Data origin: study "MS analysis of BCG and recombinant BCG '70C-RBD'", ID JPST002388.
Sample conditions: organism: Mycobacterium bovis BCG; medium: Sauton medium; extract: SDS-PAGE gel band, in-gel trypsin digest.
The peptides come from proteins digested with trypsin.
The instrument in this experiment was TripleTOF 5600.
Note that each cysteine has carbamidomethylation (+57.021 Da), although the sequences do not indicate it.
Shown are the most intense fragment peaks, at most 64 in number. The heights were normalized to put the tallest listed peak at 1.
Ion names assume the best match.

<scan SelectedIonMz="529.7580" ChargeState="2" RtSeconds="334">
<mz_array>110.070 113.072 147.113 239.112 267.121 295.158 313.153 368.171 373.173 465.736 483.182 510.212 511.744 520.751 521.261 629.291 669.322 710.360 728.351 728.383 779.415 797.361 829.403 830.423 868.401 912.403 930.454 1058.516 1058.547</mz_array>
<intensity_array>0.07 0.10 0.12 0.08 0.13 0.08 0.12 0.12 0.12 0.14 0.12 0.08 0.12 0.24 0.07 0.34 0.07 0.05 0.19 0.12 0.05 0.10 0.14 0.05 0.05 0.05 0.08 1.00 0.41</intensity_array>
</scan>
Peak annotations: y1 at 147.113, y5 at 629.291, y6 at 728.351, y7 at 829.403, y8 at 930.454, y8++ at 465.736, b8 at 797.361, b9 at 912.403, y3-H2O at 373.173, y6-H2O at 710.360, b4-H2O at 313.153, prec-H2O++ at 520.751, prec at 1058.516, int(TH) at 239.112, int(THED) at 483.182, Imm-H at 110.070, prec-H2O++ isotope at 521.261
Ranking:
1. AGTTVTHEDK (high, 99%)
Mods: none
Elemental formula: C43H71N13O18
Calculated monoisotopic mass: 1057.5040 Da
Share of listed intensity explained: 69%
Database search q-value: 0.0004
Measured neutral mass: 1057.501 Da
Order not shown by the fragments: A1-G2, T6-E8